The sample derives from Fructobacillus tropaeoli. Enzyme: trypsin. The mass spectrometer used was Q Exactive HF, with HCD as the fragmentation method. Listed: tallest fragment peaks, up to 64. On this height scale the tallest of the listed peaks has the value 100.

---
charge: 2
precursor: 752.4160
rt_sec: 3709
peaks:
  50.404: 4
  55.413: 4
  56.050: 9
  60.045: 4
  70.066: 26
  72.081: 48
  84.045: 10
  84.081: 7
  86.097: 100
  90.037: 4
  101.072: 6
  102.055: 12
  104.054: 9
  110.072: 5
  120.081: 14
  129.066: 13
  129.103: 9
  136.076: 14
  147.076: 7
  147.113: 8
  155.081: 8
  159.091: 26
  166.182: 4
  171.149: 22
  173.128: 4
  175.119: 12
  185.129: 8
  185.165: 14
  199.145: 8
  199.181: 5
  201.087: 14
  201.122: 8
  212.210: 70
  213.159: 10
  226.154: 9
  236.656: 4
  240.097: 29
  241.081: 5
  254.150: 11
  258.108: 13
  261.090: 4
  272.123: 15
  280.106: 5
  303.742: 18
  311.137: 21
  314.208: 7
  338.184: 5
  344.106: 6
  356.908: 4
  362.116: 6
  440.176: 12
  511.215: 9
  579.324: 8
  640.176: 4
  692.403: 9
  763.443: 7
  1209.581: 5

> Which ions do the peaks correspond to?
mz,ion
175.119,y_1
338.184,y_2
579.324,y_4
692.403,y_5
763.443,y_6
258.108,b_2
240.097,b_2-H2O
241.081,b_2-NH3
311.137,b_3-H2O
440.176,b_4-H2O
511.215,b_5-H2O
102.055,a_1
185.129,int AI
185.165,int IV-CO
201.087,int AE
213.159,int IV
272.123,int AEA
72.081,immonium V
84.045,immonium E-H2O
86.097,immonium L/I
101.072,immonium Q
136.076,immonium Y

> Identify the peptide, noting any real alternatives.
#1 EQAEAIVALQLYR - very likely

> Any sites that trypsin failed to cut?
The peptide contains none.